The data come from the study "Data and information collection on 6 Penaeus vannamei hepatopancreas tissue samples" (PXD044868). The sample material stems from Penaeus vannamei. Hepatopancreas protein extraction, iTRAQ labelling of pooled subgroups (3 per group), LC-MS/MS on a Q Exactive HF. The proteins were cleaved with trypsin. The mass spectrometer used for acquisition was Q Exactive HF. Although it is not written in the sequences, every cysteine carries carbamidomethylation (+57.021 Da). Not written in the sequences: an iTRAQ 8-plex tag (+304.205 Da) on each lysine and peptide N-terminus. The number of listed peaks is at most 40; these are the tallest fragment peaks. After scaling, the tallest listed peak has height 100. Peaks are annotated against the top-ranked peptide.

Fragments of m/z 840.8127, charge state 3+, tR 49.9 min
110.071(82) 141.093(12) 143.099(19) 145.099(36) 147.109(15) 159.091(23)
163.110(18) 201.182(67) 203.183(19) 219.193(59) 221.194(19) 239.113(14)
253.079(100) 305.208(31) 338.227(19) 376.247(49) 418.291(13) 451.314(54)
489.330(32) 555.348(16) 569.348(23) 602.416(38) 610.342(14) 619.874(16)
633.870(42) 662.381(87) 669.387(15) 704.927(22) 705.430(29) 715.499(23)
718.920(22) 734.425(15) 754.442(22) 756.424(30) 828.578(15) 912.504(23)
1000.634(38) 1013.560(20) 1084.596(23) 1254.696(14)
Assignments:
  451.314 y1 +K
  669.387 y3 +SM
  756.424 y4 +S
  912.504 y6 +GV
  1013.560 y7 +T
  1084.596 y8 +A
  1254.696 y10 +GI
  376.247 b1 +A
  489.330 b2 +L
  602.416 b3 +I
  715.499 b4 +I
  828.578 b5 +L
  1000.634 b7 +GD
  569.348 b8++ +H
  633.870 b9++ +E
  662.381 b10++ +G
  718.920 b11++ +I
  754.442 b12++ +A
  110.071 H immonium
Assignment: ALIILGDHEGIATGVSSMK
Match confidence: 0.99
PTMs: only the fixed ones
Calculated mass: 2519.4243 Da
Matched intensity: 53%
Cleavages seen: 15 of 18
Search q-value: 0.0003
Protein: KIF-binding protein (C7M84_022666, A0A3R7NDC6)
Protein's organism: Penaeus vannamei
Neutral mass: 2519.416 Da
Stretches of unproven order: G6-D7, G14-V15, S17-M18